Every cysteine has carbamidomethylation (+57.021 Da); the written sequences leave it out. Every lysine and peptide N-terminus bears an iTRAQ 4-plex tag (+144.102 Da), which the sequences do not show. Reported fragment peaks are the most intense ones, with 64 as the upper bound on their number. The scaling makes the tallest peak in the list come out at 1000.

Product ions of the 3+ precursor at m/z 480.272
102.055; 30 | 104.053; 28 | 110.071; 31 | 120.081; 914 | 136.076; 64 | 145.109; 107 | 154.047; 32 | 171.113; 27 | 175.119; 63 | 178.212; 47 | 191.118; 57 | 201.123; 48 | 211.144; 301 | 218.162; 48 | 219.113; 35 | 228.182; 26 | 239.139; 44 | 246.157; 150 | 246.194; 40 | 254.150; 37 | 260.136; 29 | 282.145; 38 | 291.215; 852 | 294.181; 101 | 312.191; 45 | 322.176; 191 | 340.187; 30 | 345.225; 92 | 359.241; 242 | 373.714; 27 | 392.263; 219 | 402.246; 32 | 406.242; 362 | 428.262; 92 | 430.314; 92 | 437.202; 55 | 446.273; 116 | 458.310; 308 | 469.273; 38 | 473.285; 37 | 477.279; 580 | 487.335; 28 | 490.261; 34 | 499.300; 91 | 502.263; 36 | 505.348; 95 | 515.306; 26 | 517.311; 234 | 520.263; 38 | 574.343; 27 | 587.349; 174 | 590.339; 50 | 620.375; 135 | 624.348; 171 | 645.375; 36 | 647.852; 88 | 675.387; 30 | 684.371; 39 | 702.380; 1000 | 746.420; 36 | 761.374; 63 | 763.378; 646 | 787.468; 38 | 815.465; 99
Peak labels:
291.22 y1+
406.24 y2+
477.28 y3+
624.35 y4+
246.16 b1+
359.24 b2+
458.31 b3+
587.35 b4+
702.38 b5+
815.47 b6+
684.37 b5-H2O+
218.16 a1+
430.31 a3+
787.47 a6+
191.12 internal FA-CO
219.11 internal FA
102.06 Imm-E
120.08 Imm-F
145.11 intact tag
Matches:
1. TLVEDLFADK | 99%
Monoisotopic mass: 1437.7959 Da
Explained intensity: 59%
Cleavages seen: 9 of 9
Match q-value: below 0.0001
From protein: U5 small nuclear ribonucleoprotein 200 kDa helicase (Snrnp200, Q6P4T2)
Location: 795-804
Species: Mus musculus
Measured neutral mass: 1437.794 Da
Residues whose order the peaks leave open: none

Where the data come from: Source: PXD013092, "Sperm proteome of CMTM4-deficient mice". The sample analysed here came from Mus musculus. The proteins had been digested by trypsin. Source instrument: Q Exactive.